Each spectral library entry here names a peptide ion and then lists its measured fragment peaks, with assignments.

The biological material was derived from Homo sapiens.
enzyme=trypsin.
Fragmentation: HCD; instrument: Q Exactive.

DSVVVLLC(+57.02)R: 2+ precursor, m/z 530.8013
74.061 44
84.045 84
84.082 111
86.097 999 imm. L/I
101.073 61
102.057 75
104.054 34
110.073 143
115.088 20
120.082 364
127.088 20
129.104 191
130.067 39
130.088 50
136.077 128
141.105 22
143.120 35
147.115 93
157.135 20
158.094 19 y1-NH3
159.095 34
167.086 21
169.135 21
171.118 23
171.151 35
173.131 32
175.122 81 y1
183.115 26
183.152 32
185.166 64
187.111 23
187.147 22
199.146 18
199.184 24
201.126 41
203.070 34 b2
213.164 30
215.144 36
217.084 19
228.138 18
231.102 29
241.085 29
243.143 18
244.172 17
246.132 17
255.156 19
256.134 21
258.150 26
259.097 43
260.198 28
270.184 36
271.147 50
284.125 107
288.205 20
300.948 18
302.136 69 b3
315.169 19
319.175 97
320.184 26
328.713 52
335.156 17 y2
355.165 34
372.222 18
381.172 17
401.209 31 b4
402.252 27
417.254 43
418.207 25
434.207 36
446.281 38
448.242 46 y3
461.245 18
481.750 22
482.240 17
485.314 17
493.263 24
517.258 37
518.251 17
521.778 20
535.254 90
559.353 30
561.327 90 y4
573.284 19
597.254 20
604.307 38
630.326 19
648.344 57
649.336 47
656.423 118
660.393 149 y5
714.349 20
720.371 19
751.361 18
759.470 135 y6
760.454 30
803.487 20
819.450 23
826.431 17
827.426 35
828.419 19
Certainty: 0.99

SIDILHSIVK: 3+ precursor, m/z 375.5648
84.082 134 imm. K-NH3
86.097 475 imm. L/I
87.056 39
88.041 16 imm. D
101.107 12 imm. K
105.066 18
110.073 69 imm. H
120.082 999
128.109 39
129.104 146 y1-H2O
130.087 154 y1-NH3
142.660 13
147.115 274 y1
165.710 12
173.130 741 a2
175.121 20
191.119 24
199.182 46 IL-CO internal
201.083 13
201.126 371 b2
211.971 37
217.100 75
218.099 13
225.101 17 HS internal
227.178 53 IL internal
228.178 21
229.120 157 ID internal
235.110 129
242.189 23
246.184 40 y2
248.412 13
251.152 21 LH internal
260.199 182
261.091 42
263.106 85
287.012 37
292.185 36 y5++
300.931 17
320.179 21
338.183 15 LHS internal
342.206 118 IDI internal
343.206 26
348.730 56 y6++
357.071 210
358.200 14
359.260 15
373.285 65
377.193 20
405.269 26 y7++
437.255 26 HSIV internal
446.301 61 y4
447.320 18
451.270 24 ILHS internal
455.283 18
462.784 98 y8++
463.293 38
479.263 28 DILH internal
486.372 134
487.366 65
519.334 17
548.292 30
550.343 19
565.353 16 y5-H2O
566.310 42
583.363 111 y5
601.399 247
602.395 134
661.371 43 b6-H2O
662.382 16
679.394 25
696.453 90 y6
Certainty: 0.99

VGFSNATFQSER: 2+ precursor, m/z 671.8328
101.072 60 imm. Q
102.056 106 imm. E
105.067 199
115.088 43
120.082 999 imm. F
129.103 136 a2
136.077 55
147.115 65
157.097 117 b2
169.099 67
175.122 253 y1
177.104 78
181.063 76
185.095 53
186.089 79
199.073 41
200.141 81
202.085 154
204.084 41
205.099 62
207.116 62
213.090 66
213.473 51
215.050 60
216.100 295
226.082 55
227.105 46
228.137 107
232.077 211
235.112 71
243.110 105
244.096 66
259.149 54
273.123 94 SNA internal
290.152 55
292.133 59 GFS internal
299.178 54
304.171 122 b3
327.132 50
346.120 142
373.212 398
388.162 42
391.201 189 b4
401.183 57
431.210 89
459.207 165
464.195 146
470.204 54
484.245 72
488.213 67 b5-NH3
494.261 56
501.265 62
502.236 45 y4-NH3
514.265 50
519.263 148 y4
531.261 62
558.272 42 b6-H2O
572.283 55
576.276 50 b6
579.224 229
613.303 46
631.281 41
632.318 126
643.369 169
662.841 92
666.329 345 y5
678.297 160
731.385 199
749.360 43 y6-H2O
765.324 309
766.338 117
767.375 700 y6
768.367 186
820.400 49 y7-H2O
830.452 204
838.413 395 y7
839.403 114
866.373 149
931.400 51
934.454 49 b9-H2O
935.431 58 b9-NH3
943.539 178
952.463 394 b9
953.446 114
967.419 158
968.407 76
987.527 246
988.506 89
1021.479 43 b10-H2O
1022.458 83 b10-NH3
1039.492 583 b10
1040.481 208
1041.448 41
1096.446 57
1128.625 230
1129.578 62
1186.531 64 y10
1226.553 46 y11-NH3
1243.595 163 y11
1244.582 99
Certainty: 0.99